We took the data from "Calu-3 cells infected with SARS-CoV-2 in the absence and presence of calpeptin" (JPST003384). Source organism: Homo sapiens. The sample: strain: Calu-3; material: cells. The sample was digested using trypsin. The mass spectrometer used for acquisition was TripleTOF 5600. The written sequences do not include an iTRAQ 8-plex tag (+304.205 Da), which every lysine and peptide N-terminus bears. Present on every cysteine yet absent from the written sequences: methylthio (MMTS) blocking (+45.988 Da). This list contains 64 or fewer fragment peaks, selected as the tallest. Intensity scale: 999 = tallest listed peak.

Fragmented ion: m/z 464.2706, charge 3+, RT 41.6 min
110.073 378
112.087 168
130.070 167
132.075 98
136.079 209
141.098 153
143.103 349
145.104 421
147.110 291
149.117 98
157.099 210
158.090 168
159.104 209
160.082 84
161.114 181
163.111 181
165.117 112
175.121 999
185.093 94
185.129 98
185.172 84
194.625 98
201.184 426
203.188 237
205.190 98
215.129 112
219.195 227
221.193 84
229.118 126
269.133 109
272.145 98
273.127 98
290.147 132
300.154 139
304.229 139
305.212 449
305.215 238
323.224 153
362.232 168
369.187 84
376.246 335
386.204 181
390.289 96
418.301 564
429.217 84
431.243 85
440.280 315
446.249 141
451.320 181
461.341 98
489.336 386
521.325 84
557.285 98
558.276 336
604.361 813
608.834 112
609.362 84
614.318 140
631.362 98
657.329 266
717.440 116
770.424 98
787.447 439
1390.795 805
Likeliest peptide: LADLVERDR
Confidence in the match: 0.99
Mods: only the fixed ones
Formula: C52[13C]7H103N18[15N]O19
Mass error: +1.2 ppm
Explained intensity: 44%
Bonds covered: 7 of 8
Observed mass: 1389.790 Da
Order not fixed by the main ion series: V5-E6
Ion assignments: imm. R-NH3 112.087 | y1-NH3 158.090 | y1 175.121 | y2 290.147 | whole tag 305.215 | b1 418.301 | y3-NH3 429.217 | y3 446.249 | a2 461.341 | b2 489.336 | y4-H2O 557.285 | y4-NH3 558.276 | b3 604.361 | b8^2 608.834 | y5-NH3 657.329 | b4 717.440 | y6-NH3 770.424 | y6 787.447 | prec 1390.795